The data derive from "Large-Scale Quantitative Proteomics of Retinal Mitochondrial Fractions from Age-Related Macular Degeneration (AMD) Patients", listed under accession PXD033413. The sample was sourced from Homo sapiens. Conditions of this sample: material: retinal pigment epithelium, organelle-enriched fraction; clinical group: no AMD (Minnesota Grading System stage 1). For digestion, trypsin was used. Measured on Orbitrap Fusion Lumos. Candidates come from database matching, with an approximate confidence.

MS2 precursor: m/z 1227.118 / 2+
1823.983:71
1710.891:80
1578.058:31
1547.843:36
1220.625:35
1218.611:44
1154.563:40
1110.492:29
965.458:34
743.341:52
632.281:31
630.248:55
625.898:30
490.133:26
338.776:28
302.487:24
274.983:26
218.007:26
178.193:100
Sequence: DEFTHLYTLIVRPDNTYEVK (90%)
Modifications: none | Calculated monoisotopic mass: 2452.2274 Da | Protein match: Calreticulin (CALR, P27797) | Location: 166-185 | Observed mass: 2452.221 Da | Peptide ends: one end was not made by the enzyme
Peak labels:
965.458	y8
1220.625	y10
1547.843	y13
1710.891	y14
1823.983	y15
630.248	b5
743.341	b6
1218.611	precursor-NH3^2+